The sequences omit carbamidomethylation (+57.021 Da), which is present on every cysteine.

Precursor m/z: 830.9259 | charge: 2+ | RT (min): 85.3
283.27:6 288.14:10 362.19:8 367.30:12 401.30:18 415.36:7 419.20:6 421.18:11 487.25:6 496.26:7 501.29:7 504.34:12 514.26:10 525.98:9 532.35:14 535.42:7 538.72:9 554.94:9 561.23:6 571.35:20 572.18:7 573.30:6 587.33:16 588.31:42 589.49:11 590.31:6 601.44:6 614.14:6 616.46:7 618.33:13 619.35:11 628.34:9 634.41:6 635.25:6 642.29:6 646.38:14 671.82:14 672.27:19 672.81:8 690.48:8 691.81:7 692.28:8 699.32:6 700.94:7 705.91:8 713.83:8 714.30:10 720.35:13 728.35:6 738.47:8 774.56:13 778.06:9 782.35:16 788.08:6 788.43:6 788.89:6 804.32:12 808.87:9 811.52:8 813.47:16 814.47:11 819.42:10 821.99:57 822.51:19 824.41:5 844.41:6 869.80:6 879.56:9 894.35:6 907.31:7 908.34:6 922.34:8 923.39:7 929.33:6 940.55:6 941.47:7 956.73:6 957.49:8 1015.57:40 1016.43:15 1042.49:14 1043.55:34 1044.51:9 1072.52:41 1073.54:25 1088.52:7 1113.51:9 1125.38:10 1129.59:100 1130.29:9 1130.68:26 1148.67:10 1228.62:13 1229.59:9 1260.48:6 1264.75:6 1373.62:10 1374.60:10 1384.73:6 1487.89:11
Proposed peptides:
  LFTAVGGPVETDADLR (0.99)
Modified residues: none
Molecular formula: C73H117N19O25
Explained intensity: 40%
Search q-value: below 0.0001
Source protein: Procollagen-proline 4-dioxygenase (AB1Y20_004276, A0AB34J8P0)
Species: Prymnesium parvum
Observed mass: 1659.837 Da
Stretches of unproven order: P8-V9, T11-D14, L15-R16
Fragment ions: y(2) 288.14, y(6) 690.48, y(7) 819.42, y(9) 1015.57, y(10) 1072.52, y(11) 1129.59, y(12) 1228.62, y(14)++ 700.94, y(15)++ 774.56, b(3) 362.19, b(5) 532.35, b(7) 646.38, b(14) 1373.62, b(4)-H2O 415.36, b(5)-H2O 514.26, b(7)-H2O 628.34, b(9)-H2O 824.41, a(5) 504.34, a(7) 618.33, b(6)-H2O or y(5)-H2O 571.35, precursor-H2O++ 821.99, y(9) isotope 1016.43, y(10) isotope 1073.54, y(12) isotope 1229.59, b(14) isotope 1374.60

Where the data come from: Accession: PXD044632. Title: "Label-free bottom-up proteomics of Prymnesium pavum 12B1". Sample organism: Prymnesium parvum. Experimental condition: strain: 12B1; material: lyophilized cell pellet; extract: tryptic peptides (urea/SDS lysate). The proteins were cleaved with trypsin. Measured on Orbitrap Fusion (CID). Low-resolution MS/MS; allow 0.5 m/z on fragment masses.